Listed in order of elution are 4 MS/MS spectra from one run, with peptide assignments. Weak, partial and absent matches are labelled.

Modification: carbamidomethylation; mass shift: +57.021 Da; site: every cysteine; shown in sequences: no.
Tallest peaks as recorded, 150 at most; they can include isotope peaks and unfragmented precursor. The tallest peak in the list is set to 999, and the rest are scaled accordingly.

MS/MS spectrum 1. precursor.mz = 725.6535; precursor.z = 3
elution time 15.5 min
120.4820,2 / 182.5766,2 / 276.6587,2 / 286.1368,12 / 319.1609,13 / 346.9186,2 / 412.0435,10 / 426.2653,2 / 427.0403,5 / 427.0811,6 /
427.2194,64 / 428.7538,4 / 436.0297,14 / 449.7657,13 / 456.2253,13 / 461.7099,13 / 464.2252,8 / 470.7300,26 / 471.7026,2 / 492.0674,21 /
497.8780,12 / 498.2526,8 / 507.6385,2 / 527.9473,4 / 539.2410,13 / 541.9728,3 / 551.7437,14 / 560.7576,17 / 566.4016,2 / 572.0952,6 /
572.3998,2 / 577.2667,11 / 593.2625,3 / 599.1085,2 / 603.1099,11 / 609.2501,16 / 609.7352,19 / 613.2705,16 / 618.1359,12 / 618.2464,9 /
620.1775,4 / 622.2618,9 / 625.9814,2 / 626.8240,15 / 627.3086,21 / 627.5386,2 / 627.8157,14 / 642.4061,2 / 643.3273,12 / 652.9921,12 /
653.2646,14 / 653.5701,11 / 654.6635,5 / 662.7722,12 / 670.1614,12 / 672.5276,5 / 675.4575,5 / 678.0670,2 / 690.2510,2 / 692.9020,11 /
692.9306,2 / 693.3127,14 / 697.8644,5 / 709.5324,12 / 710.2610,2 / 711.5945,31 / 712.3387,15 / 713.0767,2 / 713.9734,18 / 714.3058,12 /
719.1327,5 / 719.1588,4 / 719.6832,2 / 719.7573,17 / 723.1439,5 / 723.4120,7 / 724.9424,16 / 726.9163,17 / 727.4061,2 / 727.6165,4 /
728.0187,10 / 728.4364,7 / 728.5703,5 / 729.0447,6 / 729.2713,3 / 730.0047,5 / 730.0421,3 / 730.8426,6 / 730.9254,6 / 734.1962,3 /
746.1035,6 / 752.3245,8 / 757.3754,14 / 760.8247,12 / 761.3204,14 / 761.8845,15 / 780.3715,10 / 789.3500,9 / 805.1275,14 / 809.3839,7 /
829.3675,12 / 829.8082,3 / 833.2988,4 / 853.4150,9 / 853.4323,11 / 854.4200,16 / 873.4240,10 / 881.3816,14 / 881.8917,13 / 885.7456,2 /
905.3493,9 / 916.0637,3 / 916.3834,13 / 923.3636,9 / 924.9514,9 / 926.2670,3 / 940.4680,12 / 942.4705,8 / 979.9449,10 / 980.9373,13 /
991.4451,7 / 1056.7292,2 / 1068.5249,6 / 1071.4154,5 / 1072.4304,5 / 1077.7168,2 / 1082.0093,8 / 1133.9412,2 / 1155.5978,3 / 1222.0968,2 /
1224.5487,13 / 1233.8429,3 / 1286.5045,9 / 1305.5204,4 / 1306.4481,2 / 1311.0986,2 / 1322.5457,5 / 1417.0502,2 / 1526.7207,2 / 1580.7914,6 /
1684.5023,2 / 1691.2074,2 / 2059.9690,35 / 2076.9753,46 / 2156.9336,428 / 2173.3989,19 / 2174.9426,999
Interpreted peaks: y4 456.2253; y8 853.4323; y8²⁺ 427.2194; y9 +S 940.4680; y9²⁺ 470.7300; y10 +Q 1068.5249; y14²⁺ 760.8247; y15²⁺ +H 829.3675; y18²⁺ +LST 979.9449; b8 923.3636; b11²⁺ +PSQ 618.2464; b12 +S 1322.5457; y14-NH3²⁺ 752.3245; y15-H3PO4²⁺ 780.3715; b8-H2O 905.3493; b9-H3PO4²⁺ 461.7099; b11-H2O²⁺ 609.2501; b11-NH3²⁺ 609.7352; b12-H3PO4 1224.5487; b12-NH3 1305.5204; b12-NH3²⁺ 653.2646; p 2174.9426; y14²⁺+i 761.3204
Leading candidate: ESLSTHTS(ph)PSQSPNSVHGSR, tentative, 60% / ESLSTHT(ph)SPSQSPNSVHGSR, doubtful, 15% / ESLSTHTSPS(ph)QSPNSVHGSR, doubtful, 15%
Same sequence; the site is what is uncertain.

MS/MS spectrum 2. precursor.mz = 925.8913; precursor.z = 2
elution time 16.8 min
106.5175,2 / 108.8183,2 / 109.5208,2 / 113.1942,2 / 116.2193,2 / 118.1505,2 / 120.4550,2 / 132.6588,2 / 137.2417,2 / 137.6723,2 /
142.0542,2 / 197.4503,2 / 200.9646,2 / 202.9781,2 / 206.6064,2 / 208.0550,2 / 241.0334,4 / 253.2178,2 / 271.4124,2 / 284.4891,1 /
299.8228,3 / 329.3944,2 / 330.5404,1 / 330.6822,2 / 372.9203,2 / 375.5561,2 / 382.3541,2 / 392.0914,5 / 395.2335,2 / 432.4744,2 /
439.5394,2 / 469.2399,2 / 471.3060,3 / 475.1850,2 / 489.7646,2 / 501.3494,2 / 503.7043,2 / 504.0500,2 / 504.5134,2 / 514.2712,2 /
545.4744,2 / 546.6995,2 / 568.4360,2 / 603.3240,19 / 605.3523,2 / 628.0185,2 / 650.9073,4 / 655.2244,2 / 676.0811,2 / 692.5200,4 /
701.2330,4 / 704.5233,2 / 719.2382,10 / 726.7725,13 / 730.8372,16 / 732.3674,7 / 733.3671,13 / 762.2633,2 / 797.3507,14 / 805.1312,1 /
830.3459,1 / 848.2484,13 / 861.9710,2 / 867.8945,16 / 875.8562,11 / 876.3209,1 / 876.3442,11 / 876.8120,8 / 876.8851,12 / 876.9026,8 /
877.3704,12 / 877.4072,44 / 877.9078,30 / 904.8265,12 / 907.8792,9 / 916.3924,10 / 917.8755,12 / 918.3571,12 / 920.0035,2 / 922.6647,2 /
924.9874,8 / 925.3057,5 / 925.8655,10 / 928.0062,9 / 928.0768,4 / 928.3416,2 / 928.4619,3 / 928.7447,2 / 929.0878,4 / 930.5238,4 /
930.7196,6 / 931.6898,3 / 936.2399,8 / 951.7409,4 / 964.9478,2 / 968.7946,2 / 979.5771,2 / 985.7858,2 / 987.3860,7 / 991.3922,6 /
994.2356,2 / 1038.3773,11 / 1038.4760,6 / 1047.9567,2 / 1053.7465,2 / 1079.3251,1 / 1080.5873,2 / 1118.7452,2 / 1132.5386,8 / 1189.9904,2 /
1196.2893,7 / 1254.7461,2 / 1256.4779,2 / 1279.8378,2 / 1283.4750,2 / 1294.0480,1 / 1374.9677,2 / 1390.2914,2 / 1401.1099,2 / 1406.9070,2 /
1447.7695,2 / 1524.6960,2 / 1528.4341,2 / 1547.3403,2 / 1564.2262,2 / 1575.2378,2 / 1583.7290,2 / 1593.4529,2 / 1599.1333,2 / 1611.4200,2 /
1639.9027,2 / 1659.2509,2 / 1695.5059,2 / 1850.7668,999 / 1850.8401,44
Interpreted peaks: y5 603.3240; y6 +E 732.3674; y9 +ERD 1132.5386; b3 +HSS(ph) 392.0914; b6 +PTE 719.2382; b6-H2O 701.2330; p-H3PO4²⁺ 876.8851; p 1850.7668
Leading candidate: HSS(ph)PTEERDEPAYPR, doubtful, 35% / HS(ph)SPTEERDEPAYPR, doubtful, 15% / HSSPT(ph)EERDEPAYPR, doubtful, 10%
Same sequence; the site is what is uncertain.

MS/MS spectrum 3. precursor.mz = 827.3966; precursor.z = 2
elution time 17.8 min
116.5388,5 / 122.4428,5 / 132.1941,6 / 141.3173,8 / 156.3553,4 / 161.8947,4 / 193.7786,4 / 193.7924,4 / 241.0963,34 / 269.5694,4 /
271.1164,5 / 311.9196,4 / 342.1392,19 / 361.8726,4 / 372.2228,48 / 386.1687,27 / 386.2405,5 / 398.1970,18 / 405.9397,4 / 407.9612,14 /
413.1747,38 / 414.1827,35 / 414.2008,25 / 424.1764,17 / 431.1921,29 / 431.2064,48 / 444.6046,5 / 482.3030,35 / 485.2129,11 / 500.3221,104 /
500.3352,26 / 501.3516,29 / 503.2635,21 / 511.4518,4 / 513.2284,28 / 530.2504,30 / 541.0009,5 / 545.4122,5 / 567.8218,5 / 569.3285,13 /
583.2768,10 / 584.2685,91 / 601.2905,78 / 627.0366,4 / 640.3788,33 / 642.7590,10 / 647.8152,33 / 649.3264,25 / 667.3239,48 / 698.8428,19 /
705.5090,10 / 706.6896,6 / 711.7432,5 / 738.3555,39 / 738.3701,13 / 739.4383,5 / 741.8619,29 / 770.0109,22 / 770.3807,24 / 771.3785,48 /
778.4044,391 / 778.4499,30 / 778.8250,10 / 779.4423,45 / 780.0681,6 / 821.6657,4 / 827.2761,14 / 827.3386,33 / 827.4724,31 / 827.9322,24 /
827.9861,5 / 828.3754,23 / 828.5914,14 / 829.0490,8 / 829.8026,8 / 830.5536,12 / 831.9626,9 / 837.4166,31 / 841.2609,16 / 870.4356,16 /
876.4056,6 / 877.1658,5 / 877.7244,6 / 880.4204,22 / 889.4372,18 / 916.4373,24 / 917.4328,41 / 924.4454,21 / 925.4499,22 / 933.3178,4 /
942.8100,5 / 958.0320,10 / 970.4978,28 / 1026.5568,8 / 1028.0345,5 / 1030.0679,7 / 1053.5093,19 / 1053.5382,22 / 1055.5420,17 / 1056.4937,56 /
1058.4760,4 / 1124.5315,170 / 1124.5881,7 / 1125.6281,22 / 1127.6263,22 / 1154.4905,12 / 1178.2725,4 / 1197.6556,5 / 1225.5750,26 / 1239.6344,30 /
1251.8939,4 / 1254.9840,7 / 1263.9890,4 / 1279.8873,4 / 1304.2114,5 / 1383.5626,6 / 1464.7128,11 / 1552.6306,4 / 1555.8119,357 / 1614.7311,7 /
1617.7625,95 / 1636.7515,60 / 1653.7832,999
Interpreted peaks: y3 +PQK 372.2228; y4 +K 500.3221; y7 +KS(ph)E 924.4454; y8 +E 1053.5093; b5 601.2905; b8²⁺ +EKS(ph) 513.2284; b9 +E 1154.4905; b5-H2O 583.2768; b5-NH3 584.2685; b9-H3PO4 1056.4937; p-H3PO4²⁺ 778.4044; y7+i 925.4499
Leading candidate: TNEKQEKS(ph)EKPQK, fairly confident, 90%
Cleavages seen: 5 of 12; Residues whose order the peaks leave open: T1-Q5, K7-S8, P11-K13

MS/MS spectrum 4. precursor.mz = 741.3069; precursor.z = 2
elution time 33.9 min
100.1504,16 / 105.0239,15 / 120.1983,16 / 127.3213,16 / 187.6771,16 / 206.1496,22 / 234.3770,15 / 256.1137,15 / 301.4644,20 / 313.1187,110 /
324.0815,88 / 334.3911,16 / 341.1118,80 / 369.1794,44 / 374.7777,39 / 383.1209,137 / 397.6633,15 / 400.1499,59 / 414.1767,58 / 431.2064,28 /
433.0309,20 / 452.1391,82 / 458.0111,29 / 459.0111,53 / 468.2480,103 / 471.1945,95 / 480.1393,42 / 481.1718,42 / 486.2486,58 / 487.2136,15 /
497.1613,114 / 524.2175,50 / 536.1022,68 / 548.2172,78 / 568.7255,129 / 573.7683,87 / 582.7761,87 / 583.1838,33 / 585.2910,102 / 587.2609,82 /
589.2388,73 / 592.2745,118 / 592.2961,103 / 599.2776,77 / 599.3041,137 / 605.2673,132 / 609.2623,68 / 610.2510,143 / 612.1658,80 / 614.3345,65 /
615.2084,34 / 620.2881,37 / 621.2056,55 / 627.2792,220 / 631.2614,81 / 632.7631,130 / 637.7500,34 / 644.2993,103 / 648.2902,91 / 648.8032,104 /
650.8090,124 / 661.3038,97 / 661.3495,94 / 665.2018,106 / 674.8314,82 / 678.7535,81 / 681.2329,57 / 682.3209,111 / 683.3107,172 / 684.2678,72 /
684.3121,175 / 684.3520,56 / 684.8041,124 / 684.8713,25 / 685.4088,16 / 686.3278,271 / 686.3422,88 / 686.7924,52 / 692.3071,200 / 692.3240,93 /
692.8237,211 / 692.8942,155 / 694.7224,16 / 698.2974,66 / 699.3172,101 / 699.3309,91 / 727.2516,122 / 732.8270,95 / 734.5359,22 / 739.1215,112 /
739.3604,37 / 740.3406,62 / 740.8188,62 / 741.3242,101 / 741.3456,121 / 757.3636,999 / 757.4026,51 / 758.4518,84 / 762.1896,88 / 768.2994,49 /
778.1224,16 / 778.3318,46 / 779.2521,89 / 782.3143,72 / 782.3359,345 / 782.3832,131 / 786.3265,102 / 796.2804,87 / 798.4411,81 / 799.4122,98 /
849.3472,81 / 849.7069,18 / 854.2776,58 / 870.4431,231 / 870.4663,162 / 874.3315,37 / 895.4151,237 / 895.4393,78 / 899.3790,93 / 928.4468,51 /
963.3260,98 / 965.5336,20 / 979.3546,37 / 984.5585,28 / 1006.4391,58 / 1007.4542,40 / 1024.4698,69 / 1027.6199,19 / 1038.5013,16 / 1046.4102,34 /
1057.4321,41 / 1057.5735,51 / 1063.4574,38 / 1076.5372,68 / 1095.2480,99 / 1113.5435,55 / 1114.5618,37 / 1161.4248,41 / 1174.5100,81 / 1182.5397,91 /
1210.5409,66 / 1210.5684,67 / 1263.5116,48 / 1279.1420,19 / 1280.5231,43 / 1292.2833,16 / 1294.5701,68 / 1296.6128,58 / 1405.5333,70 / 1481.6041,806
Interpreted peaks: y4 599.3041; y5 +S 686.3278; y6 +A 757.3636; y7 +I 870.4431; y9 +EN 1113.5435; y10 +S(ph) 1280.5231; b5 612.1658; b7 +IA 796.2804; y6-H2O 739.3604; y10-H3PO4 1182.5397; y10-NH3 1263.5116; y11-H3PO4 1296.6128; y11-H3PO4²⁺ 648.8032; b4-H3PO4 400.1499; b6-H3PO4 627.2792; b7-H3PO4 698.2974; b7-NH3 779.2521; b9-H3PO4 899.3790; b9-H2O 979.3546; p-H3PO4²⁺ 692.3240; p 1481.6041
Leading candidate: SNS(ph)ENIASNYFR, fairly confident, 85% / S(ph)NSENIASNYFR, doubtful, 10%
Same sequence; the site is what is uncertain.
Cleavages seen: 6 of 11; Residues whose order the peaks leave open: S1-N2, E4-N5, N9-R12

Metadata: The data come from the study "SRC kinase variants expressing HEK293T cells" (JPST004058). Sample species: Homo sapiens. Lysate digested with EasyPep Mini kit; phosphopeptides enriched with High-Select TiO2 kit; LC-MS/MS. Sample conditions: strain: HEK293T; material: cell lysate; extract: TiO2 phosphopeptide enrichment. The peptides result from digestion with trypsin.